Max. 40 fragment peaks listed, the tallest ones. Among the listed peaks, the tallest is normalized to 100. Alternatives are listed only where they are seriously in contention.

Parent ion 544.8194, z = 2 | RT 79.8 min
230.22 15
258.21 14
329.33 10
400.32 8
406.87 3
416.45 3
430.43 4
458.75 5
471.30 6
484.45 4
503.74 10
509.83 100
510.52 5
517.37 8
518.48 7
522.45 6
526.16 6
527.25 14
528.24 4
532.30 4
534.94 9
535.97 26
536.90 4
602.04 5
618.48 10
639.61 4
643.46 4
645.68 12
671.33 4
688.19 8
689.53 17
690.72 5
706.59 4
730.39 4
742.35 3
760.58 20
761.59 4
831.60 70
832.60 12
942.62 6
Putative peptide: (+57.02)-SIAAATSALVK - 55%
Interpreted peaks:
230.22 15 a2
258.21 14 b2
329.33 10 b3
400.32 8 b4
406.87 3 n/a
416.45 3 y9^2+
430.43 4 y4
458.75 5 n/a
471.30 6 b5
484.45 4 n/a
503.74 10 n/a
509.83 100 n/a
510.52 5 n/a
517.37 8 y5
518.48 7 n/a
522.45 6 n/a
526.16 6 n/a
527.25 14 n/a
528.24 4 n/a
532.30 4 n/a
534.94 9 n/a
535.97 26 precursor-H2O^2+
536.90 4 n/a
602.04 5 n/a
618.48 10 y6
639.61 4 n/a
643.46 4 n/a
645.68 12 n/a
671.33 4 n/a
688.19 8 n/a
689.53 17 y7
690.72 5 y7 isotope
706.59 4 n/a
730.39 4 b8
742.35 3 n/a
760.58 20 y8
761.59 4 y8 isotope
831.60 70 y9
832.60 12 y9 isotope
942.62 6 b10

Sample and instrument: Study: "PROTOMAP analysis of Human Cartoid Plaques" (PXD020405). Sample origin: Homo sapiens. Sample conditions: material: carotid atherosclerotic plaque tissue; clinical group: carotid atherosclerosis; method: SDS-PAGE in-gel tryptic digest, label-free LC-MS/MS; fraction: gel band 1. Proteolysis was carried out with trypsin. Fragmentation was carried out by CID. The fragment scans are low resolution (about ±0.5 m/z).